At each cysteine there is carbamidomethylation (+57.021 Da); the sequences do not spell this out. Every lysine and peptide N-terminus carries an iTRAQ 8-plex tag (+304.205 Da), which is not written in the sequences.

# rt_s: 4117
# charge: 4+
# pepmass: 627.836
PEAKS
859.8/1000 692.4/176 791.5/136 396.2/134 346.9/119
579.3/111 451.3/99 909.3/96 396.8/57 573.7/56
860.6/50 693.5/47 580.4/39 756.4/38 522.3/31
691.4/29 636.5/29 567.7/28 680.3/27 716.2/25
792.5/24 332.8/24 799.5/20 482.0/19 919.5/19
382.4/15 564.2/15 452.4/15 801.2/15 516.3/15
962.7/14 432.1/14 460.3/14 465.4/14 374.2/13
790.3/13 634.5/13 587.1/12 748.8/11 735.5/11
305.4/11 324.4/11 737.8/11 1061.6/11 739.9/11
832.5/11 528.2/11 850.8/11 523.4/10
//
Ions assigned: 859.8 [y12^2], 692.4 [b3], 791.5 [b4], 396.2 [b4^2], 346.9 [b3^2], 579.3 [b2], 451.3 [y1], 909.3 [y13^2], 693.5 [b3 M+1], 580.4 [b2 M+1], 522.3 [y2], 636.5 [y3], 792.5 [b4 M+1], 799.5 [y4], 452.4 [y1 M+1], 523.4 [y2 M+1]
Proposed peptide: CNLVPTDEITVYYNAK (confidence 99%)
Monoisotopic mass: 2507.3191 Da
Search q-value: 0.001
Precursor neutral mass: 2507.315 Da
Residues whose order the peaks leave open: C1-N2, P5-Y12

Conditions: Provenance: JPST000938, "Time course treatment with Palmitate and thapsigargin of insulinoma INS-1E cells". Sample origin: Rattus rattus. Conditions of this sample: material: INS-1E insulinoma cells; strain: INS-1E. Proteins were subjected to digestion with trypsin. Instrument: LTQ Orbitrap Velos (fragmentation by CID). MS2 resolution: low (0.5 m/z tolerance).